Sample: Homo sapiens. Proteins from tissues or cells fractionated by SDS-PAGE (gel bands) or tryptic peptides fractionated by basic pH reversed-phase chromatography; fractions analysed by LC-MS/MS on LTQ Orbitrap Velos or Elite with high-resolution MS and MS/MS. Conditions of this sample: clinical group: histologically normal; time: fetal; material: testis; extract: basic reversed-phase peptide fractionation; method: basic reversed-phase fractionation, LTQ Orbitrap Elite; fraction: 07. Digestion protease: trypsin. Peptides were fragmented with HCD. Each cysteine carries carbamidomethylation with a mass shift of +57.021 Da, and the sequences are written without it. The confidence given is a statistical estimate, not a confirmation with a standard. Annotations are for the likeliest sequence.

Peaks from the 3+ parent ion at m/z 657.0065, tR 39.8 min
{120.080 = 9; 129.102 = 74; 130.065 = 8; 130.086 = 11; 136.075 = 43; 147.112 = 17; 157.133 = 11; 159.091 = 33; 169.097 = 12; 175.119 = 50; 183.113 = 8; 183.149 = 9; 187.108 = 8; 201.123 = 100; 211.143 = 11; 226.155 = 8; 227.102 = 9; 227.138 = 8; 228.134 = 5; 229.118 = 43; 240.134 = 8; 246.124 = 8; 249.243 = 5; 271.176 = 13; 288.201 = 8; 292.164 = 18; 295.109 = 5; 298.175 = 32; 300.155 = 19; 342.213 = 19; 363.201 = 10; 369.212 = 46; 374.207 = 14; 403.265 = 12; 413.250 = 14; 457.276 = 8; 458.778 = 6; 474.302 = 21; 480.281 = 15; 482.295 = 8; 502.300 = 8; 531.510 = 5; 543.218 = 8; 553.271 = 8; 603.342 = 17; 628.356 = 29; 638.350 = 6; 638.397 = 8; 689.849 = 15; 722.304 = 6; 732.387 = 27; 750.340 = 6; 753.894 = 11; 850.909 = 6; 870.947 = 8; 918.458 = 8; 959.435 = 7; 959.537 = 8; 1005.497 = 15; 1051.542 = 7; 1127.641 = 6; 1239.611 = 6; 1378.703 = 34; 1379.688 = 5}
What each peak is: 129.10 [y(1)-H2O], 130.09 [y(1)-NH3], 136.08 [Imm-Y], 147.11 [y(1)], 159.09 [Imm-W], 183.15 [int PL-CO], 201.12 [a(2)], 211.14 [int PL], 226.16 [int KP], 229.12 [b(2)], 292.16 [int YK], 300.16 [b(3)], 363.20 [int AYK], 374.21 [int PLY], 403.27 [y(3)], 457.28 [y(4)-NH3], 474.30 [y(4)], 502.30 [int YKPL], 603.34 [y(5)], 689.85 [y(11)²⁺], 732.39 [y(6)], 753.89 [y(12)²⁺], 870.95 [y(14)²⁺], 918.46 [y(7)], 1005.50 [y(8)], 1051.54 [b(9)], 1378.70 [y(11)]
Rank 1: DLAYKPLYSWEEAKQK 0.99
PTMs: none
Monoisotopic mass: 1967.9993 Da
Backbone bonds with an ion: 11 of 15